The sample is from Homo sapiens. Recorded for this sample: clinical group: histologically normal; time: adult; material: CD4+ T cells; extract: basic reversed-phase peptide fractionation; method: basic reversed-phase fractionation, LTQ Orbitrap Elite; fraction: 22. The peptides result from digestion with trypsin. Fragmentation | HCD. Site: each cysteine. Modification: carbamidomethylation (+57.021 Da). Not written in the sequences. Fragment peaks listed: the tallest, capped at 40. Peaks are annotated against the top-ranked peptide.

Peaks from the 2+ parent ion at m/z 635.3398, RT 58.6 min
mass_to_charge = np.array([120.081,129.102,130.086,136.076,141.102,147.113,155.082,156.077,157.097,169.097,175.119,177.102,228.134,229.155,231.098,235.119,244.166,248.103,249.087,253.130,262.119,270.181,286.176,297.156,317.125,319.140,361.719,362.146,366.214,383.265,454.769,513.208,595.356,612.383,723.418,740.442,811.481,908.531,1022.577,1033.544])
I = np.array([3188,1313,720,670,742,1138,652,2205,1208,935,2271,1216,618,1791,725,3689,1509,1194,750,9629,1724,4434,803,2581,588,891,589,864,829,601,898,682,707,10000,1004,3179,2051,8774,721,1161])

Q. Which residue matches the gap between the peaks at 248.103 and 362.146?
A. With a residue mass of 114.043, asparagine (N) matches the gap of 114.043.

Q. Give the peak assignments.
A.
- 175.12: y_1
- 612.38: y_5
- 740.44: y_6
- 811.48: y_7
- 908.53: y_8
- 454.77: y_8++
- 1022.58: y_9
- 248.10: b_2
- 362.15: b_3
- 595.36: y_5-NH3
- 723.42: y_6-NH3
- 513.21: b_5-NH3
- 141.10: int(PA-CO)
- 169.10: int(PA)
- 228.13: int(LN)
- 262.12: int(FN)
- 297.16: int(PAQ)
- 120.08: imm. F

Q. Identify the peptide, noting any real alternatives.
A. (+43.01)-GFNPAQPLNIR (99%)

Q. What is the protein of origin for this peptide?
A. Nuclear pore complex protein Nup160 (NUP160, Q12769), residues 690 to 700.